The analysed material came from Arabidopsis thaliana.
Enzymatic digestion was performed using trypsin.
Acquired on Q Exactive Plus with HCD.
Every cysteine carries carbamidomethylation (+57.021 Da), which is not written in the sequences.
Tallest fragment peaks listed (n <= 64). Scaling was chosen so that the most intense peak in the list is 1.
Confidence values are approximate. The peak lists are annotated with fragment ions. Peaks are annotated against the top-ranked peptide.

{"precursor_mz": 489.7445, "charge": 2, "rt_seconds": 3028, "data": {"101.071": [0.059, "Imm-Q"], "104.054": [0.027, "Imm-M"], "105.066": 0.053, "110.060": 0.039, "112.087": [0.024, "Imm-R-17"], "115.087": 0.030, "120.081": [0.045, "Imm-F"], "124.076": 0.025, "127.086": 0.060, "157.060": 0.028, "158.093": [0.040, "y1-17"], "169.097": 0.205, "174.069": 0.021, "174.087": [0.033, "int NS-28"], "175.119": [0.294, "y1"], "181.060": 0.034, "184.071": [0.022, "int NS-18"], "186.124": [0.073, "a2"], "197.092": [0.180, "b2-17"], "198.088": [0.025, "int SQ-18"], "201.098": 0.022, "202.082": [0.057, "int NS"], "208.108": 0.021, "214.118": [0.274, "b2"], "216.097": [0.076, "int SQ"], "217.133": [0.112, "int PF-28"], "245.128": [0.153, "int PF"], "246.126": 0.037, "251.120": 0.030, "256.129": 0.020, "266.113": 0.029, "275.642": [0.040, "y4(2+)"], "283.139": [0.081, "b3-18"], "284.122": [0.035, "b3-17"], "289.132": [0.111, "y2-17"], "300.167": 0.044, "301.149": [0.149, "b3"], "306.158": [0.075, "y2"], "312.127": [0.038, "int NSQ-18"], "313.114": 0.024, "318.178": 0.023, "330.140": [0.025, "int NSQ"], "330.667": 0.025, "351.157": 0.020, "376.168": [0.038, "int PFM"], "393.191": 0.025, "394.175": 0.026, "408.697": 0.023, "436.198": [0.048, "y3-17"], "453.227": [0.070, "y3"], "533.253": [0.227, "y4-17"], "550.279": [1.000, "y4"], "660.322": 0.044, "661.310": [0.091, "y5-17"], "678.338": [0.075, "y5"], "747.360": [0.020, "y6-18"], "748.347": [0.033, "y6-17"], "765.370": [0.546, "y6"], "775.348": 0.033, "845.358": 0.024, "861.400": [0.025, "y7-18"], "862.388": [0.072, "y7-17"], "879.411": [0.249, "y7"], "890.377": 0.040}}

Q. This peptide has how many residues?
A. 8 amino acid residues.

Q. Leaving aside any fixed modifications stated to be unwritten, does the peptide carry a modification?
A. The answer is no.

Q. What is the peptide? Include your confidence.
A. VNSQPFMR, firm, 99%

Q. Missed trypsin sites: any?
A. Count: 0.

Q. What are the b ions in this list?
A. b2 and b3.

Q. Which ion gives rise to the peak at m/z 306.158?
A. The ion at m/z 306.158 is y2, corresponding to the last 2 residues (MR), charge 1+.